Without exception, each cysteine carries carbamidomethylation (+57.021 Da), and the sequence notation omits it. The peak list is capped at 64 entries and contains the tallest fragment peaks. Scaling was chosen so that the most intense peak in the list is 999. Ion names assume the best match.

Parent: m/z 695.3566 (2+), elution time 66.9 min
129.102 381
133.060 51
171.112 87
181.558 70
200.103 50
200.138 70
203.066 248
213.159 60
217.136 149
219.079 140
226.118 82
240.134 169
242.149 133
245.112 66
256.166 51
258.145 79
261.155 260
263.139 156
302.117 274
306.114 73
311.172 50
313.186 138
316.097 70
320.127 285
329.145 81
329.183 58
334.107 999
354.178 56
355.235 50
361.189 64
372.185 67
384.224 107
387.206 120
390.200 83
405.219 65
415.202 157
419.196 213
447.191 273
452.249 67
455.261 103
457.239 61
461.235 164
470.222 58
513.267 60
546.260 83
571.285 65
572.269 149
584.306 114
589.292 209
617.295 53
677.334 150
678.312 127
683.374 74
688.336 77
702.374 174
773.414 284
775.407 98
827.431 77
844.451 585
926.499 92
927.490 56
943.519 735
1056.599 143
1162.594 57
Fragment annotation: 133.060: y1, 261.155: y2, 390.200: y3, 461.235: y4, 589.292: y5, 702.374: y6, 773.414: y7, 387.206: y7^2, 844.451: y8, 943.519: y9, 1056.599: y10, 203.066: b2, 334.107: b3, 447.191: b4, 546.260: b5, 617.295: b6, 688.336: b7, 372.185: y3-18, 571.285: y5-18, 572.269: y5-17, 827.431: y8-17, 926.499: y9-17, 316.097: b3-18, 306.114: a3, 419.196: a4, 171.112: internal VA, 200.103: internal QA, 213.159: internal IV, 240.134: internal EK-18, 242.149: internal IQ, 256.166: internal AAI, 258.145: internal EK, 311.172: internal AEK-18, 313.186: internal AIQ, 329.145: internal QAE, 329.183: internal AEK, 355.235: internal IVAA, 384.224: internal AAIQ, 457.239: internal QAEK
Rank 1: SDMIVAAIQAEKN (99%)
Formula: C58H100N16O21S | Calculated monoisotopic mass: 1388.6970 Da | Matched intensity: 69% | Bonds covered: 11 of 12 | Protein's organism: Homo sapiens | Observed mass: 1388.699 Da | Cleavage: one end was not made by the enzyme | Order taken from the database: S1-D2

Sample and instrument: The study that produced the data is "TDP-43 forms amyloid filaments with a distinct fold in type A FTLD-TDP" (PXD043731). Sample: Homo sapiens. Enzyme used for proteolysis: chymotrypsin. Fragmentation was carried out by HCD, with Orbitrap Eclipse as the instrument.